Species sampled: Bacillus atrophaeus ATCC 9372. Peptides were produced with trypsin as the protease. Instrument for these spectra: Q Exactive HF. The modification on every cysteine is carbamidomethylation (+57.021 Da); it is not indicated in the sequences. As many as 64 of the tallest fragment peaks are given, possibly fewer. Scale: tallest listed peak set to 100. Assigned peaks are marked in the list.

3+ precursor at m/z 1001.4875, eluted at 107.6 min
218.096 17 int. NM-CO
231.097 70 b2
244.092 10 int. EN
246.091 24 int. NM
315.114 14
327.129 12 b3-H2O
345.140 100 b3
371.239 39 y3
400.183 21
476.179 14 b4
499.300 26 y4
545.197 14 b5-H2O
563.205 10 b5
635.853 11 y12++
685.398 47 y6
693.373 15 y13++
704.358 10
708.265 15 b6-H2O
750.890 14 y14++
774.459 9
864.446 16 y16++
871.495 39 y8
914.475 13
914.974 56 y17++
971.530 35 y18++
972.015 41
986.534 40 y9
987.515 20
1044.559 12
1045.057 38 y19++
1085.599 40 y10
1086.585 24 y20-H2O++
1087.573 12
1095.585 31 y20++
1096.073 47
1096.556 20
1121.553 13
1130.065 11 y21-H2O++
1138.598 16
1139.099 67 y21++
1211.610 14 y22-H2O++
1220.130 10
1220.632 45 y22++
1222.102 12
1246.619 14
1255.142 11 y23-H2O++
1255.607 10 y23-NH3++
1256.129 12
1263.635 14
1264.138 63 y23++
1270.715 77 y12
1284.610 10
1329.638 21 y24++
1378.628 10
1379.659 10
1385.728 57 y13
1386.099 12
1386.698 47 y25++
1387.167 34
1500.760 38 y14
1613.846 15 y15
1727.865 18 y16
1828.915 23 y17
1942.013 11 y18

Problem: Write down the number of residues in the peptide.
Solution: Residues: 27.

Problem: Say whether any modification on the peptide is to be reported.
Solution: Yes. On the peptide: deamidation on N15.

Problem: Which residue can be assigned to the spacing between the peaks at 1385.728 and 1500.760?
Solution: The observed gap, 115.032, agrees with the residue mass of aspartate (D), 115.027.

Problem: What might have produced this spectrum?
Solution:
1. TENMSYSTFITNLDN[Deamidated]GKVDSVSVQPVR (almost certain, 99%)

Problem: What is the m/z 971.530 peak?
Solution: Assignment for m/z 971.530: y18++, i.e. the last 18 residues (ITNLDNGKVDSVSVQPVR), charge 2+.